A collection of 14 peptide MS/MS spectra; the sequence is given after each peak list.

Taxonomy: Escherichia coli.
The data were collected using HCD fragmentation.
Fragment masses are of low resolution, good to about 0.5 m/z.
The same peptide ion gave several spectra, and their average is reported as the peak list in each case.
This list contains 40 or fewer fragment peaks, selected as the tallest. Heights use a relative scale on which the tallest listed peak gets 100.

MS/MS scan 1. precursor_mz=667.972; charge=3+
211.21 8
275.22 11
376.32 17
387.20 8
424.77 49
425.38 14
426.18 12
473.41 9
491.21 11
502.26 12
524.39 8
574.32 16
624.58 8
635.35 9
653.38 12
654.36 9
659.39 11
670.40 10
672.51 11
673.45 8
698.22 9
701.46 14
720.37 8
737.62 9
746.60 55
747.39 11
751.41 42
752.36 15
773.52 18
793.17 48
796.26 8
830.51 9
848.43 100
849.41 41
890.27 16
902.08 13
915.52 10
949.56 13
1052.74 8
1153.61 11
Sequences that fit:
1) AQGNMPAYGYTPPYTDGAK: very high
Modifications: none; Molecular formula: C89H128N22O29S; Calculated mass: 2000.8938 Da; Stretches of unproven order: A1-Q2, G3-M5, P6-A7, Y8-Y10, T15-D16, G17-K19
Labelled peaks: 275.22: y3, 376.32: y7 2+, 424.77: y8 2+, 491.21: y5, 502.26: b5, 653.38: b7-NH3, 654.36: y6, 670.40: b7, 751.41: y7, 752.36: y7 M+1, 830.51: y8-H2O, 848.43: y8, 849.41: y8 M+1, 902.08: y17 2+, 949.56: y9

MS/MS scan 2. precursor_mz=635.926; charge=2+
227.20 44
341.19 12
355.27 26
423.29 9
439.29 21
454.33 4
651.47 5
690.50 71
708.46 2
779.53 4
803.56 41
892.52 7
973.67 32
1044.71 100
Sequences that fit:
1) LIAGILPDLL[Label:13C(6)]VK: high
Modifications: a heavy SILAC label on L10; Molecular formula: C55[13C]6H109N13O15; Calculated mass: 1269.8367 Da; Stretches of unproven order: P7-K12
Labelled peaks: 227.20: b2, 355.27: b4, 690.50: y6, 803.56: y7, 973.67: y9, 1044.71: y10

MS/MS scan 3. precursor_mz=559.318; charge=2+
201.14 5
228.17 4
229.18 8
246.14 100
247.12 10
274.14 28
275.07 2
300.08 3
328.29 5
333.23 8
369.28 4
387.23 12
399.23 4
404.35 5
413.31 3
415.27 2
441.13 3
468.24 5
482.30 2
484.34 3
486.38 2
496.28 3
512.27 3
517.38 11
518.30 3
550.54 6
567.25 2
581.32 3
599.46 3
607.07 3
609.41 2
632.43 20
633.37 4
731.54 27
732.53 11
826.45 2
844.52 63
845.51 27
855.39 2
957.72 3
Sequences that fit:
1) C[Carbamidomethyl]ILVDLASVK: very high
Modifications: carbamidomethylation on C1; Molecular formula: C49H88N12O15S; Calculated mass: 1116.6213 Da; Stretches of unproven order: S8-K10
Labelled peaks: 228.17: y2-H2O, 229.18: y2-NH3, 246.14: a2 or y2, 274.14: b2, 333.23: y3, 369.28: b3-H2O, 387.23: b3, 404.35: y4, 468.24: b4-H2O, 486.38: b4, 517.38: y5, 518.30: y5 M+1, 632.43: y6, 633.37: y6 M+1, 731.54: y7, 732.53: y7 M+1, 826.45: y8-H2O, 844.52: y8, 845.51: y8 M+1, 957.72: y9

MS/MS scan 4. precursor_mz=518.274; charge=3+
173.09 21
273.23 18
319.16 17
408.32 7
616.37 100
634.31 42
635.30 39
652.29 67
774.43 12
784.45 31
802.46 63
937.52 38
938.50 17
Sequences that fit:
1) QAHVSEVDAATGIVR: high
Modifications: none; Molecular formula: C65H109N21O23; Calculated mass: 1551.8005 Da; Stretches of unproven order: Q1-E6, D8-A9, T11-R15
Labelled peaks: 273.23: y5 2+, 319.16: b3-H2O, 408.32: a4, 616.37: y6, 634.31: b6-H2O, 652.29: b6, 802.46: y8, 937.52: b9, 938.50: b9 M+1

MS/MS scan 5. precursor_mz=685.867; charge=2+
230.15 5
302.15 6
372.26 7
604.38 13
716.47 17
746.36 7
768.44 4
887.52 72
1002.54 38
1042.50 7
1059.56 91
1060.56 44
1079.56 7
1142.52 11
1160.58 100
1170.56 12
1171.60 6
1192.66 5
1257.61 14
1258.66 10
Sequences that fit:
1) LPTGN[Deamidated]GNISDLLR: very high
Modifications: deamidation on N5; Molecular formula: C58H99N17O21; Calculated mass: 1369.7201 Da; Stretches of unproven order: G6-N7, S9-R13
Labelled peaks: 716.47: y6, 768.44: b8, 887.52: y8, 1002.54: y9, 1042.50: y10-NH3, 1059.56: y10, 1060.56: y10 M+1, 1142.52: y11-H2O, 1160.58: y11, 1257.61: y12, 1258.66: y12 M+1

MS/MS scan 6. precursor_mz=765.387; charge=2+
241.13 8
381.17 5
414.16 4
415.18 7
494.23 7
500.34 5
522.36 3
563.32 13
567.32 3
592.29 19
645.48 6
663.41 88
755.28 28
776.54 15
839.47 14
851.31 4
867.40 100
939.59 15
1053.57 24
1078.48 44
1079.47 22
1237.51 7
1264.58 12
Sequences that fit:
1) C[Pyro-carbamidomethyl]PVHNYIPNWL[Label:13C(6)]K: very high
Modifications: cyclised carbamidomethylation on C1 and a heavy SILAC label on L11; Calculated mass: 1528.7592 Da; Stretches of unproven order: C1-P2, V3-H4, P8-N9, L11-K12
Labelled peaks: 241.13: b2, 563.32: a5, 663.41: y5, 776.54: y6, 839.47: a7, 867.40: b7, 939.59: y7, 1053.57: y8, 1078.48: b9, 1079.47: b9 M+1, 1264.58: b10

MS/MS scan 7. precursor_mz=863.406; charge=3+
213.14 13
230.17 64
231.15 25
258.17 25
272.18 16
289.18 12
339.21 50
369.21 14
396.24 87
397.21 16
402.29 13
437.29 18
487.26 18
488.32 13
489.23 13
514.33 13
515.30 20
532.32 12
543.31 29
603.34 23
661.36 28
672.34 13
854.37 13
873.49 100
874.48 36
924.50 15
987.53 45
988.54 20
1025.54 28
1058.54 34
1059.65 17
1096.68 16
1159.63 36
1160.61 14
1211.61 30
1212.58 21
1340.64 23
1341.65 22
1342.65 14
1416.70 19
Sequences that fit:
1) Q[Gln->pyro-Glu]VQGFEIN[Deamidated]GNTGSLTANPDC[Carbamidomethyl]VINR: high
2) Q[Gln->pyro-Glu]VQGFEINGN[Deamidated]TGSLTANPDC[Carbamidomethyl]VINR: very low
The doubt is over which residue is modified.
Modifications: cyclisation to pyroglutamate on Q1, deamidation on N8 and carbamidomethylation on C20; Molecular formula: C108H170N32O40S; Calculated mass: 2587.1973 Da; Stretches of unproven order: Q1-Q3, I7-T11, G12-L14, P18-D19, C20-V21, N23-R24
Labelled peaks under the best match: 272.18: y2-NH3 or b5 2+, 289.18: y2, 339.21: b3, 396.24: b4, 397.21: b4 M+1, 402.29: y3, 437.29: y7 2+, 515.30: a5, 543.31: b5, 661.36: y5, 672.34: b6, 873.49: y7, 874.48: y7 M+1, 987.53: y8, 988.54: y8 M+1, 1058.54: y9, 1059.65: y9 M+1, 1159.63: y10, 1160.61: y10 M+1, 1211.61: b12-H2O, 1212.58: b12-H2O M+1, 1416.70: y13

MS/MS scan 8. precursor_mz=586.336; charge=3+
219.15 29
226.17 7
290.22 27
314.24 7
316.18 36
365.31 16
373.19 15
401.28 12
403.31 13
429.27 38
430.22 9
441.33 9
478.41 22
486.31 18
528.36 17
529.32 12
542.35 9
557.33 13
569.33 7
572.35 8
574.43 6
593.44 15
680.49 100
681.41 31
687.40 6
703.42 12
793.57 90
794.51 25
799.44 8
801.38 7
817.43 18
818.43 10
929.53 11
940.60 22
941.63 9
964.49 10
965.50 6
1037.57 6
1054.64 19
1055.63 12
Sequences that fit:
1) FAALTAQNFISDLL[Label:13C(6)]VK: very high
Modifications: a heavy SILAC label on L14; Molecular formula: C76[13C]6H131N19O23; Calculated mass: 1755.9867 Da; Stretches of unproven order: F1-A2, T5-Q7, L14-K16
Labelled peaks: 219.15: b2, 290.22: b3, 365.31: y3, 403.31: b4, 478.41: y4, 486.31: b5-H2O, 557.33: b6-H2O, 593.44: y5, 680.49: y6, 681.41: y6 M+1, 703.42: b7, 793.57: y7, 794.51: y7 M+1, 799.44: b8-H2O, 817.43: b8, 818.43: b8 M+1, 940.60: y8, 941.63: y8 M+1, 964.49: b9, 965.50: b9 M+1, 1037.57: y9-NH3, 1054.64: y9, 1055.63: y9 M+1

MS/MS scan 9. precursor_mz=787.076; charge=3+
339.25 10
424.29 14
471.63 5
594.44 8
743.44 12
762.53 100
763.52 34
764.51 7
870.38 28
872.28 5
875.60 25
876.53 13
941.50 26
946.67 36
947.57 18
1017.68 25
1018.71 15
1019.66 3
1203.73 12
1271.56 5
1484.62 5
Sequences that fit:
1) GGGRPDMAQAGGTDAAALPAAL[Label:13C(6)]ASVK: high
Modifications: a heavy SILAC label on L22; Molecular formula: C92[13C]6H165N31O34S; Calculated mass: 2358.2057 Da; Stretches of unproven order: G1-Q9, G11-T13, P19-A20, A21-K26
Labelled peaks: 471.63: b10 2+, 594.44: y6, 762.53: y8, 763.52: y8 M+1, 870.38: b9, 875.60: y9, 876.53: y9 M+1, 941.50: b10, 946.67: y10, 947.57: y10 M+1, 1017.68: y11, 1018.71: y11 M+1, 1203.73: y13, 1271.56: b14, 1484.62: b17

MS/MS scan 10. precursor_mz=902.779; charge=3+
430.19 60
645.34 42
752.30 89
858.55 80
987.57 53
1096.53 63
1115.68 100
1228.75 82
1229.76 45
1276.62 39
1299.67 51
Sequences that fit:
1) EGAEGAEPPEEPTIALEQVNQQTLR: high
Modifications: none; Molecular formula: C114H184N32O44; Calculated mass: 2705.3144 Da; Stretches of unproven order: E1-E11, P12-I14, E17-Q18, V19-N20, Q21-R25
Labelled peaks: 645.34: y5, 858.55: y7, 1096.53: b11, 1115.68: y9, 1228.75: y10, 1229.76: y10 M+1, 1276.62: b13-H2O, 1299.67: y11

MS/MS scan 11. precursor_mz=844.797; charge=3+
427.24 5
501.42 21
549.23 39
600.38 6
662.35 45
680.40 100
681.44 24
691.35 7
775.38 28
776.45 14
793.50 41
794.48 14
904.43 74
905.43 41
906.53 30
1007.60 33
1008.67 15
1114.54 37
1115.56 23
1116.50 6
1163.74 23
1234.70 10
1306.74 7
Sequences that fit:
1) Q[Gln->pyro-Glu]HNDAILEPLIAAGVTLL[Label:13C(6)]PNTSGAK: high
Modifications: cyclisation to pyroglutamate on Q1 and a heavy SILAC label on L18; Molecular formula: C106[13C]6H184N30O36; Calculated mass: 2531.3691 Da; Stretches of unproven order: Q1-A5, I11-A12, G14-V15, L18-K25
Labelled peaks: 501.42: b9 2+, 549.23: b5, 662.35: b6, 775.38: b7, 793.50: y8, 794.48: y8 M+1, 904.43: b8, 905.43: b8 M+1, 906.53: y9, 1007.60: y10, 1008.67: y10 M+1, 1114.54: b10, 1115.56: b10 M+1, 1163.74: y12, 1234.70: y13

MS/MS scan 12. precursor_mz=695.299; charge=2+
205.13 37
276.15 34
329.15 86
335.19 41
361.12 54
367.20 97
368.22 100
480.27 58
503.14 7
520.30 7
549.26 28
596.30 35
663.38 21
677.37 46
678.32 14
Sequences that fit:
1) GAAAYDESYADTR: high
Modifications: none; Molecular formula: C58H84N16O24; Calculated mass: 1388.5844 Da; Stretches of unproven order: G1-D6, E7-D11, T12-R13
Labelled peaks: 276.15: y2, 549.26: b6

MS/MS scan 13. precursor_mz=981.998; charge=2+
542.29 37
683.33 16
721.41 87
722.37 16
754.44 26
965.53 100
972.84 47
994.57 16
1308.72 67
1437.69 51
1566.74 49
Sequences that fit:
1) LAVIEEVMLDEPQYWK: high
Modifications: none; Molecular formula: C91H139N19O27S; Calculated mass: 1961.9809 Da; Stretches of unproven order: L1-I4, M8-L9, D10-E11, P12-K16
Labelled peaks: 721.41: y5, 722.37: y5 M+1, 754.44: b7, 965.53: y7, 972.84: p-H2O 2+, 1308.72: y10, 1437.69: y11, 1566.74: y12

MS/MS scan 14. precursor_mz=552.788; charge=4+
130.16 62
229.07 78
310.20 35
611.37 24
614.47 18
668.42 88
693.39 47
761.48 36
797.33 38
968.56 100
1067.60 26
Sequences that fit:
1) LDAQQYHALTVGDKGTLSYK: high
Modifications: none; Molecular formula: C98H154N26O32; Calculated mass: 2207.1222 Da; Stretches of unproven order: L1-D2, A3-T10, G12-K14, T16-S18, Y19-K20
Labelled peaks: 130.16: y1-NH3, 229.07: b2, 310.20: y2, 611.37: y5, 668.42: y6, 968.56: y9, 1067.60: y10